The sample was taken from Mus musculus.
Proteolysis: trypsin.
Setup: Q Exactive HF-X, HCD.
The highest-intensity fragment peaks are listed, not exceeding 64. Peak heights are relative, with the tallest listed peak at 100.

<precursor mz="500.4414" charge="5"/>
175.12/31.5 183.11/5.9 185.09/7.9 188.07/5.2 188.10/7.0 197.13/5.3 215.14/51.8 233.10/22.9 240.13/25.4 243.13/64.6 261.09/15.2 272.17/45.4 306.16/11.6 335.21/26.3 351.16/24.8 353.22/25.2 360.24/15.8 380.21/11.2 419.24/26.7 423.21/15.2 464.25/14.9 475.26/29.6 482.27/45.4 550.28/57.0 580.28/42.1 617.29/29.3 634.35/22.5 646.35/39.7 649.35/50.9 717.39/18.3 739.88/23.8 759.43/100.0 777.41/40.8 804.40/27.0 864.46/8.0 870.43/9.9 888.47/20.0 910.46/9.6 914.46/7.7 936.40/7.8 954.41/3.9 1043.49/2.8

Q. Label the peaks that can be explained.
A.
| m/z | ion |
|---|---|
| 175.12 | y1 |
| 215.14 | int LE-CO |
| 233.10 | int EM-CO |
| 240.13 | b2-H2O |
| 243.13 | int LE |
| 261.09 | int EM |
| 306.16 | y2 |
| 353.22 | b3-H2O |
| 419.24 | y3 |
| 423.21 | int RHE |
| 550.28 | y4 |
| 580.28 | y14³⁺ |
| 649.35 | y5 |
| 739.88 | y12²⁺ |
| 777.41 | y6 |
| 804.40 | y13²⁺ |
| 914.46 | y7 |

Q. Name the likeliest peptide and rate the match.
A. EKLEMEMEAARHEHQVMLMR - confident, 99%
Apparently also in the isolation window: KGTISFFEIDGRK, 3+, precursor 499.94. Ions: y3 360.24, y4 475.26, b6 634.35, y6 717.39, y7 864.46, b8 910.46